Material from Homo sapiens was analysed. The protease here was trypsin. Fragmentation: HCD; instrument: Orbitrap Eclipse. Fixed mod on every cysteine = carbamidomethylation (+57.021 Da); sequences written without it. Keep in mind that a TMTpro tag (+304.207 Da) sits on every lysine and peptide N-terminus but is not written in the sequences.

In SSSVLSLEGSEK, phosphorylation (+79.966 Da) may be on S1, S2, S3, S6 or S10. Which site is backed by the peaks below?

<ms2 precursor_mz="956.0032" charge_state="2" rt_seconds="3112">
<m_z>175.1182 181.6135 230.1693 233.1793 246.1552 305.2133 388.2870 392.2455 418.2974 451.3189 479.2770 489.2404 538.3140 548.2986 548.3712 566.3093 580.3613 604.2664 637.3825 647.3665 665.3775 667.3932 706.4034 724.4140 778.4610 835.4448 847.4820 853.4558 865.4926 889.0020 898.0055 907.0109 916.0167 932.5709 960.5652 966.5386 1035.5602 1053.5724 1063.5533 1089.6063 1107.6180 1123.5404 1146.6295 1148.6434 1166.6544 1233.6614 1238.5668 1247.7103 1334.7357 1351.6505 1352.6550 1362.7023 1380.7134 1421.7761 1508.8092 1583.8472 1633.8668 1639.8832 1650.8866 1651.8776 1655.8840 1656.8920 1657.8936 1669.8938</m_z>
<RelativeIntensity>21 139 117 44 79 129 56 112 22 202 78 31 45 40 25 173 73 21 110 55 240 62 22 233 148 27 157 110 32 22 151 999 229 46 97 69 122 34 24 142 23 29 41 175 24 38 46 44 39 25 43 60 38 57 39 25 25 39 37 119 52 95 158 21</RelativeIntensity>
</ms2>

The evidence from b3 at 566.3093, b4 at 665.3775 and b5 at 778.4610 fits S6 and not S3. A fit to b3 at 566.3093, b4 at 665.3775 and b5 at 778.4610 is obtained with S6 and not with S2. y4 at 724.4140, y5 at 853.4558 and y6 at 966.5386 will fit S6 but will not fit S10. The peptide is SSSVLS[Phospho]LEGSEK, with the modification on S6.

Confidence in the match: 0.99
Fragment assignments: 451.3189 is y1, 580.3613 is y2, 667.3932 is y3, 724.4140 is y4, 853.4558 is y5, 966.5386 is y6, 392.2455 is b1, 479.2770 is b2, 566.3093 is b3, 665.3775 is b4, 778.4610 is b5, 706.4034 is y4-H2O, 835.4448 is y5-H2O, 1035.5602 is y7-H3PO4, 1148.6434 is y8-H3PO4, 1247.7103 is y9-H3PO4, 1334.7357 is y10-H3PO4, 1421.7761 is y11-H3PO4, 548.2986 is b3-H2O, 647.3665 is b4-H2O, 847.4820 is b6-H3PO4, 960.5652 is b7-H3PO4, 1089.6063 is b8-H3PO4, 1146.6295 is b9-H3PO4, 1233.6614 is b10-H3PO4, 1362.7023 is b11-H3PO4, 538.3140 is a3, 637.3825 is a4, 907.0109 is p-H3PO4(2+), 305.2133 is whole tag